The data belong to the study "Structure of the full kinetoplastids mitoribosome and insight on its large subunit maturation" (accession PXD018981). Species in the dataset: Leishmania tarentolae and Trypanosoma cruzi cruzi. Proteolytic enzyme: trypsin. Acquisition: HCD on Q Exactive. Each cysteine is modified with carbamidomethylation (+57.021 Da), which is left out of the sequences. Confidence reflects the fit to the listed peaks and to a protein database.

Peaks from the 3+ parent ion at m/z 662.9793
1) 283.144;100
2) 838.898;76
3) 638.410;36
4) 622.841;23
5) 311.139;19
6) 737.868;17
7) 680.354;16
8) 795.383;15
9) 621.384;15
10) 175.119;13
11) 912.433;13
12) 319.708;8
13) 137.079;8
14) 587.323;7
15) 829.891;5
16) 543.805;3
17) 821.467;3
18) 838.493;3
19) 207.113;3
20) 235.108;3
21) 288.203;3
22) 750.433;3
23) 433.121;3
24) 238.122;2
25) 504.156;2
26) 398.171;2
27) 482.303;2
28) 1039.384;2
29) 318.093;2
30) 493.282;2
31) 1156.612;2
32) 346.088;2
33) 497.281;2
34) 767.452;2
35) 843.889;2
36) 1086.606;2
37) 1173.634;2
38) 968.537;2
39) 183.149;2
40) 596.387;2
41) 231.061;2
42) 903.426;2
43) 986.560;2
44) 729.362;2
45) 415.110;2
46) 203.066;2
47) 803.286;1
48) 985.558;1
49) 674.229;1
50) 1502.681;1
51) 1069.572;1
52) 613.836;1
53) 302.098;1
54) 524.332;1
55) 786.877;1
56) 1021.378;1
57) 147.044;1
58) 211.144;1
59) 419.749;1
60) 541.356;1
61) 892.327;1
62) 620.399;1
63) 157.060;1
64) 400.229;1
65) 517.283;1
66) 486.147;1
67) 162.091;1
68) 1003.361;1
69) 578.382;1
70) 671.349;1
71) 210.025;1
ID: YFSDDDASTFAEPPRLR (99%)
Modified residues: none; Molecular formula: C88H127N23O30; Precursor error: +2.1 ppm; Matched intensity: 90%; Bonds covered: 15 of 16; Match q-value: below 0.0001; Protein: Uncharacterized protein (LtaPh_2808600, A0A640KKI8); Residues: 323-339; Measured neutral mass: 1985.916 Da
Peaks accounted for: y1 at 175.119 | int SD at 203.066 | int FS-CO at 207.113 | int DD at 231.061 | int FS at 235.108 | a2 at 283.144 | y2 at 288.203 | int DDA at 302.098 | b2 at 311.139 | int SDD at 318.093 | y5(2+) at 319.708 | int DDD at 346.088 | b3 at 398.171 | y7(2+) at 419.749 | int SDDD at 433.121 | y8(2+) at 493.282 | y4-NH3 at 524.332 | y4 at 541.356 | y9(2+) at 543.805 | y10(2+) at 587.323 | y11-H2O(2+) at 613.836 | y5-NH3 at 621.384 | y11(2+) at 622.841 | y5 at 638.410 | y12-H2O(2+) at 671.349 | y12(2+) at 680.354 | y13-NH3(2+) at 729.362 | y13(2+) at 737.868 | y6-NH3 at 750.433 | y6 at 767.452 | y14(2+) at 795.383 | y7-NH3 at 821.467 | y15-H2O(2+) at 829.891 | y7 at 838.493 | y15(2+) at 838.898 | y16-H2O(2+) at 903.426 | y16(2+) at 912.433 | y8-NH3 at 968.537 | y8 at 985.558 | y8 isotope at 986.560 | y9-NH3 at 1069.572 | y9 at 1086.606 | y10-NH3 at 1156.612 | y10 at 1173.634